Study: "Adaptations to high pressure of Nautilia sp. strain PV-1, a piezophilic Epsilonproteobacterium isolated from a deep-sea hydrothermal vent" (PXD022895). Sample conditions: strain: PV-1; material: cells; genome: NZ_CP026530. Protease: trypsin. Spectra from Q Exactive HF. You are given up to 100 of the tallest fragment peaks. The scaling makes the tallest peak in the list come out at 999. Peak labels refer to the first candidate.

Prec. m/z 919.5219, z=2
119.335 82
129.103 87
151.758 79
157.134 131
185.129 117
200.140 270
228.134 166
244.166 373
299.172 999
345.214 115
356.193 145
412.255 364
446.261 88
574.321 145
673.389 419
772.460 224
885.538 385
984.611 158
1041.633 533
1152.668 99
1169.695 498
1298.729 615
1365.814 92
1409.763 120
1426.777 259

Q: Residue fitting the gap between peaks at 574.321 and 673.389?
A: That is a gap of 99.068, so it matches valine (V) (residue mass 99.068).

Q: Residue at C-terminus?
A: K, lysine.

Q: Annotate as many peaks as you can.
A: y2 +PK at 244.166, y3 +T at 345.214, y4 +T at 446.261, y5 +Q at 574.321, y6 +V at 673.389, y7 +V at 772.460, y8 +L at 885.538, y9 +V at 984.611, y10 +G at 1041.633, y11 +Q at 1169.695, y12 +E at 1298.729, b2 +AL at 185.129, b3 +N at 299.172, b4 +L at 412.255, y1-H2O at 129.103, y11-NH3 at 1152.668, y13-NH3 at 1409.763, a2 at 157.134, int(LN-CO) at 200.140, int(LN) at 228.134, int(NLQ) at 356.193

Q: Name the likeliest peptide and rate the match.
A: ALNLQEQGVLVVQTTPK (99%)

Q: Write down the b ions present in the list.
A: b2, b3 and b4.